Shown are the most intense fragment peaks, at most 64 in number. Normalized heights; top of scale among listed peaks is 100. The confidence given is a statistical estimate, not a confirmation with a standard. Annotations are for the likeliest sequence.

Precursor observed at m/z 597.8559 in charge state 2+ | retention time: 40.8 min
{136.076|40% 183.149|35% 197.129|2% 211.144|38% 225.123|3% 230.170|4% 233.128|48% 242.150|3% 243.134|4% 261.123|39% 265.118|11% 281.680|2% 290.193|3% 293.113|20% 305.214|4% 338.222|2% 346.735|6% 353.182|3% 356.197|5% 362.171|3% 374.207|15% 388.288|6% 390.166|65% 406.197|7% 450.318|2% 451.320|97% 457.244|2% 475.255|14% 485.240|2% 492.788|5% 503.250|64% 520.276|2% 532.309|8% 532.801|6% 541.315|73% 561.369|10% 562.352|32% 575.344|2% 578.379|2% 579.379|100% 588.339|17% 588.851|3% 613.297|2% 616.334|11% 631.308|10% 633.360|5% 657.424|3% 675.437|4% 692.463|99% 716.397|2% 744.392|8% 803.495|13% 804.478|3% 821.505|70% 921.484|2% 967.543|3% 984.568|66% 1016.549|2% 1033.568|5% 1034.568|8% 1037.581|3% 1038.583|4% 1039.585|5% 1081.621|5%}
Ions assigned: 451.320 y1 +K[TMTpro], 579.379 y2 +Q, 692.463 y3 +L, 821.505 y4 +E, 984.568 y5 +Y, 492.788 y5 2+, 1081.621 y6 +P, 541.315 y6 2+, 211.144 b2 +LP, 374.207 b3 +Y, 503.250 b4 +E, 616.334 b5 +L, 744.392 b6 +Q, 561.369 y2-H2O, 562.352 y2-NH3, 675.437 y3-NH3, 803.495 y4-H2O, 804.478 y4-NH3, 967.543 y5-NH3, 532.309 y6-H2O 2+, 532.801 y6-NH3 2+, 356.197 b3-H2O, 485.240 b4-H2O, 183.149 a2, 475.255 a4, 588.339 a5, 716.397 a6, 588.851 p-H2O 2+, 225.123 int EL-H2O, 233.128 int PY-CO, 242.150 int LQ, 243.134 int EL, 261.123 int PY, 265.118 int YE-CO, 293.113 int YE, 390.166 int PYE, 406.197 int YEL, 631.308 int PYELQ, 136.076 imm Y, 305.214 intact tag
Ranking:
* LPYELQK[TMTpro]: very strong, 99%
Elemental formula: C50[13C]7H92N10[15N]2O15
Monoisotopic mass: 1193.6981 Da
Precursor mass error: -0.7 ppm
Intensity explained: 93%
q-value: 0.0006
Protein: Heat shock 70 kDa protein 4L (Hspa4l, P48722)
Position in protein: 87-93
Precursor neutral mass: 1193.697 Da
Residues the ladder does not order: none

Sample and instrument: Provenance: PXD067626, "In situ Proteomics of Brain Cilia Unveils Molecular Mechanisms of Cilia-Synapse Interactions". Organism of origin: Mus musculus. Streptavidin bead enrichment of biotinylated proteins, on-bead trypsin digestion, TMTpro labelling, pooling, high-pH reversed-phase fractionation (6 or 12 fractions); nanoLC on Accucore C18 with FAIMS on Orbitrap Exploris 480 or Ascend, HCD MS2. The sample: extract: streptavidin-enriched biotinylated proteins; fraction: fraction 4. The protease used was trypsin. Fragmentation mode: HCD.